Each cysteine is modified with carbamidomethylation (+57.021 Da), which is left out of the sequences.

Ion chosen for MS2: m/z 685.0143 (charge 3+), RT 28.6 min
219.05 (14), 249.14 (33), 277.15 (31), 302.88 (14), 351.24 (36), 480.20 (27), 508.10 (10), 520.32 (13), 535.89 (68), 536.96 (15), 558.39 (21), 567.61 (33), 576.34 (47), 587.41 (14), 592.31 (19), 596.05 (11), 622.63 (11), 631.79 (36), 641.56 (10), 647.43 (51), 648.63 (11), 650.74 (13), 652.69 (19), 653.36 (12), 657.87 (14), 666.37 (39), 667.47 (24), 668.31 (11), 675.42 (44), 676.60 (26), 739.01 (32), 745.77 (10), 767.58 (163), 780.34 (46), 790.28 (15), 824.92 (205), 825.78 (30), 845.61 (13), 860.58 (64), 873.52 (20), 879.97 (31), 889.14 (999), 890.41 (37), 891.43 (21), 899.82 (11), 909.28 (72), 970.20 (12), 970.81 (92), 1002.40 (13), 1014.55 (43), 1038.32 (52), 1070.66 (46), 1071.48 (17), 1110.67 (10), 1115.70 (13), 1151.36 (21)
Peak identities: y9 = 1014.55 | y10^2 = 558.39 | y11^2 = 631.79 | y13^2 = 739.01 | y14^2 = 767.58 | y15^2 = 824.92 | y16^2 = 860.58 | y17^2 = 889.14 | y18^2 = 970.81 | y18^3 = 647.43 | b2 = 277.15 | y17-H2O^2 = 879.97 | a2 = 249.14
Sequences that fit:
- IYGADGVDFTPTAAKEIER 0.99
Formula: C91H141N23O31 | Monoisotopic mass: 2052.0164 Da | Precursor error: +2.3 ppm | Matched intensity: 64% | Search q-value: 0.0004 | Observed mass: 2052.021 Da

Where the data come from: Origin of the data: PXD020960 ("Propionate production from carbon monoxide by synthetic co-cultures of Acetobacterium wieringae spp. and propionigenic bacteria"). The study covers Acetobacterium wieringae and Anaerotignum neopropionicum DSM 3847. The sample: strain: Acetobacterium wieringae strain JM + Anaerotignum neopropionicum DSM 3847; material: cell pellet; treatment: carbon monoxide with 20 mM acetate; medium: basal medium with 1 mM formate, 0.1 g/L yeast extract, 20 mM acetate, CO/N2/CO2 (50:30:20) headspace; time: day 4; extract: SDS lysate, in-gel trypsin digest; fraction: gel slice 2. Digestion was done with trypsin. The instrument was LTQ Orbitrap, and the fragmentation method was CID. Expect fragment mass errors of up to 0.5 m/z.